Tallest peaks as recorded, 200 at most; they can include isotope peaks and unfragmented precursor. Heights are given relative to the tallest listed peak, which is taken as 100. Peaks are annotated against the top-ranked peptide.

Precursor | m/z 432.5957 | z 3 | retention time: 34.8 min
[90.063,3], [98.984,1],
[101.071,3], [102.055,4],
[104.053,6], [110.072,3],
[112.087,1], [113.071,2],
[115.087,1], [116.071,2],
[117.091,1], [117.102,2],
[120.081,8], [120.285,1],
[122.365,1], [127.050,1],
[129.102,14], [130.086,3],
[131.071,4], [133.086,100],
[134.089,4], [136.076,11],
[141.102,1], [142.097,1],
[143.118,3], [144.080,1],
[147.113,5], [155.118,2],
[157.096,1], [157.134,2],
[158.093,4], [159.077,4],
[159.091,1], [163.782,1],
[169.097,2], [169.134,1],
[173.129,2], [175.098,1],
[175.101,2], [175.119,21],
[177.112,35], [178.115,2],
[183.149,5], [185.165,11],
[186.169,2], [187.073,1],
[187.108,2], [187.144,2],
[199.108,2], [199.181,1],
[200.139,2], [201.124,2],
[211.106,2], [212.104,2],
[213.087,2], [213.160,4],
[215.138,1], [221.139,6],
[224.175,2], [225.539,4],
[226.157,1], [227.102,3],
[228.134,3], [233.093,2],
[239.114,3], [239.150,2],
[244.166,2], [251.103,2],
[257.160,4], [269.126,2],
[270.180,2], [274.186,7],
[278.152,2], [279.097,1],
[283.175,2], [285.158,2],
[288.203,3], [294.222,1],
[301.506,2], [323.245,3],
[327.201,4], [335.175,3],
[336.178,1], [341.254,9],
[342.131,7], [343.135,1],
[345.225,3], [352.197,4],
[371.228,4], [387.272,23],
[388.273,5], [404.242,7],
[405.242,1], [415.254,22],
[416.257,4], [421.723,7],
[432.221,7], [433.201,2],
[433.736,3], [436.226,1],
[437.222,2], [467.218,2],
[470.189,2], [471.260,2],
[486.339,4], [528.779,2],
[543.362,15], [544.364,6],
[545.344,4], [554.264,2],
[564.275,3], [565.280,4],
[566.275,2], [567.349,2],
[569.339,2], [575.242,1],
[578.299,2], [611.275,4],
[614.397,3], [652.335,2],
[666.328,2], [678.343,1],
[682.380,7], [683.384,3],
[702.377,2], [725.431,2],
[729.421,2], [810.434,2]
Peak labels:
ion	m/z
imm. E	102.055
imm. R-NH3	112.087
y_1-NH3	158.093
y_1	175.119
b_2-H2O	224.175
internal-AGV	228.134
y_2-NH3	257.160
internal-GVI	270.180
y_2	274.186
b_3-H2O	323.245
b_3	341.254
internal-PED	342.131
internal-PED iso1	343.135
y_3	387.272
y_3 iso1	388.273
internal-PEDAG	470.189
y_4	486.339
y_5	543.362
y_5 iso1	544.364
b_5	567.349
y_6	614.397
b_6	682.380
b_6 iso1	683.384
y_7	729.421
b_8	810.434
Best match: KIVPEDAGVIVR, probability 99%
Mods: none
Elemental formula: C58H102N16O17
Calculated mass: 1294.7609 Da
Error: +3.4 ppm
Bond coverage: 8 of 11
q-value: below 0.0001
Protein: Rne/Rng family ribonuclease (OGH68_11815, A0ABY6I5J3)
Protein positions: 817-828
Species: Streptomyces peucetius
Order not shown by the fragments: K1-V3, P4-E5

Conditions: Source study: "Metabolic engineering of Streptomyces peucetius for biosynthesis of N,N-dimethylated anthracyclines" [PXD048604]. The biological source of the sample is Streptomyces peucetius subsp. caesius. The sample was digested using trypsin. Spectra were acquired by HCD fragmentation; the instrument was Q Exactive HF.